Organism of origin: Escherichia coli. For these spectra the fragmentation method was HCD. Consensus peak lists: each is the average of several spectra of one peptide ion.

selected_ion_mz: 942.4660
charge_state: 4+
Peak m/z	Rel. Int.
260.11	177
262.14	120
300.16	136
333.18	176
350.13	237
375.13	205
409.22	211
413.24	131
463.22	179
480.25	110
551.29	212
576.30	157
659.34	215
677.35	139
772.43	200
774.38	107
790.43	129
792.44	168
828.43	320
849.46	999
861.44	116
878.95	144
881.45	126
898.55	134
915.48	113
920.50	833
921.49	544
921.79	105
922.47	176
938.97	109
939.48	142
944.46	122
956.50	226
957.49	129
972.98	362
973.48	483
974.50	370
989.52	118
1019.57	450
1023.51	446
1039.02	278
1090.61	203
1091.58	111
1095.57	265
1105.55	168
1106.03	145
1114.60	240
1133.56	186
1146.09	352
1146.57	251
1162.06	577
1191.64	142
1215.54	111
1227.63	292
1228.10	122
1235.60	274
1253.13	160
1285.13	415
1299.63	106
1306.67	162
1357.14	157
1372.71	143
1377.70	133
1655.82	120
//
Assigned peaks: 262.14 is y2 +DK; 333.18 is y3 +A; 409.22 is y10+++; 1372.71 is y11 +F; 1655.82 is y14 +PAD; 878.95 is y15++ +T; 944.46 is y16++ +M; 972.98 is y17++ +G; 1023.51 is y18++ +T; 1133.56 is y20++ +GY; 1162.06 is y21++ +G; 1235.60 is y22++ +F; 1299.63 is y23++ +Q; 828.43 is b8; 956.50 is b9 +Q; 677.35 is y6-NH3; 939.48 is b9-NH3; 300.16 is internal IAD; 957.49 is b9 iso1; 973.48 is y17++ iso1
Interpretation: VLIEATSNQVNQFGGYTGMTPADFREFVFTIADK [0.90]
Modifications: none
Molecular formula: C170H256N42O53S
Intensity explained: 31%
Bond coverage: 15 of 33
Protein match: D-tagatose-1,6-bisphosphate aldolase subunit GatZ (gatZ, P0C8J8)
Location: 41-74
Order taken from the database: V1-N8, V10-N11, G15-Y16, P21-D23, R25-I31, D33-K34